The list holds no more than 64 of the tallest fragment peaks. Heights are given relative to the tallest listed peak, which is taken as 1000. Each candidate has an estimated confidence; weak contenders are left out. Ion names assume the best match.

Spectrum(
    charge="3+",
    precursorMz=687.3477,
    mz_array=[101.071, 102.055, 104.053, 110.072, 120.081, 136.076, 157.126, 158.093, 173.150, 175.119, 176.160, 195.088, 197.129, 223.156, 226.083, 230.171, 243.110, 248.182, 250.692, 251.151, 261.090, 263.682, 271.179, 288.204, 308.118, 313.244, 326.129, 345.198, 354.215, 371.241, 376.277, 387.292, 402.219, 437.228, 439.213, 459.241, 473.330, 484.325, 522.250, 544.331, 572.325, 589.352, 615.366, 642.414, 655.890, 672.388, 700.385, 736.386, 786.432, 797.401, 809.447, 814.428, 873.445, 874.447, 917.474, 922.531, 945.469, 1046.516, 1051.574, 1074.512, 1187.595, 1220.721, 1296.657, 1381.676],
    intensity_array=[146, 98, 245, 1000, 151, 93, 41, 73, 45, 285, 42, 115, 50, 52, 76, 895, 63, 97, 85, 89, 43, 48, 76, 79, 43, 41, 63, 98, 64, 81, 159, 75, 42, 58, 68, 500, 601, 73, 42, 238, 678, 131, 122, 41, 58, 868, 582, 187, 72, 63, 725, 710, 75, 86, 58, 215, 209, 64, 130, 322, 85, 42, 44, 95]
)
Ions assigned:
110.072 immonium H
230.171 tag ion
672.388 a5
809.447 y7-CH4SO
814.428 b6
572.325 b4
700.385 b5
459.241 b3
1074.512 b8
175.119 y1
104.053 immonium M
544.331 a4
922.531 y8-CH4SO
945.469 b7
736.386 y6
101.071 immonium Q
1051.574 y9-CH4SO
615.366 y5-CH4SO
195.088 internal-HG
102.055 immonium E
345.198 b1
1381.676 b11
251.151 internal-LH
1187.595 b9
288.204 y2
271.179 y2-NH3
873.445 y7
158.093 y1-NH3
786.432 a6
1046.516 a8
243.110 internal-QN
797.401 b6-NH3
917.474 a7
437.228 y7²⁺
223.156 internal-LH-CO
1296.657 y11-CH4SO
261.090 internal-ME
402.219 b2
Likeliest peptide: (+229.16)-DGGLQNMELHGM(+15.99)IMLR (weak); alternatively (+229.16)-DGGLQNMELHGMIM(+15.99)LR (very weak)
The fragments leave the site open.

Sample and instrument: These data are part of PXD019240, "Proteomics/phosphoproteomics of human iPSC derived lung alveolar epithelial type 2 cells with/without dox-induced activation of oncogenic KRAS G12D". Taxon: Homo sapiens. Sample details: strain: iPSC line with NKX2-1 GFP and SFTPC tdTomato reporters; material: iPSC-derived alveolar epithelial type 2 cells; genotype: doxycycline-inducible KRAS G12D in AAVS1; extract: whole proteome; tmt mix: doxycycline vs vehicle. Peptides were produced with trypsin as the protease. The experiment used Q Exactive HF-X as its mass spectrometer. Fragment m/z values are singly charged equivalents where a charge could be assigned, and as recorded otherwise.